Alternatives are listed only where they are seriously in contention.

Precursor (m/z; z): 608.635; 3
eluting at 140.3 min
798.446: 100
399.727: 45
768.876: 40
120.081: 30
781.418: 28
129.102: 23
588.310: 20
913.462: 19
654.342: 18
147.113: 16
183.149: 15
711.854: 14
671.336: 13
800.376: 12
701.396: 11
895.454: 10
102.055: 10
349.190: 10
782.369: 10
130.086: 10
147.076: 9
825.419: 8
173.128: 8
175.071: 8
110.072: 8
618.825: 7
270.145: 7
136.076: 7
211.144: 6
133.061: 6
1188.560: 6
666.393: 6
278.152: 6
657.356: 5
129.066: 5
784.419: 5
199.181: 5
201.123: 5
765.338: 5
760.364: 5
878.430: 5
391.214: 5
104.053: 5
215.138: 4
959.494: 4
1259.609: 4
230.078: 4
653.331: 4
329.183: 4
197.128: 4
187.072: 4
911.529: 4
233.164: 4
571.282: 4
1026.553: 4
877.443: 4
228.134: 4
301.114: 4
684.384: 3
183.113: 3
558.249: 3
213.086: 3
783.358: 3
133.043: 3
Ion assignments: 102.06: E immonium, 104.05: M immonium, 120.08: F immonium, 129.10: y1-H2O, 130.09: y1-NH3, 147.08: a2, 147.11: y1, 175.07: b2, 270.15: b3-H2O, 278.15: y2, 301.11: internal NDA, 349.19: y3, 618.83: y11^2, 654.34: y12^2, 711.85: y13^2, 760.36: y14-NH3^2, 768.88: y14^2, 825.42: y15^2
Proposed peptides:
* SSINDAAEFRVVADAMK (99%)
Modifications: none; Theoretical neutral mass: 1822.8883 Da; Explained intensity: 34%; Protein match: Unconventional myosin-Id (MYO1D, O94832); Location: 239-255; Protein's organism: Homo sapiens; Residues whose order the peaks leave open: A7-D14

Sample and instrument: The sample was sourced from Homo sapiens. Conditions of this sample: material: brain; extract: sarkosyl-insoluble fraction; method: label-free LC-MS/MS, Q Exactive Plus. Protease: trypsin. Ion dissociation was performed by HCD.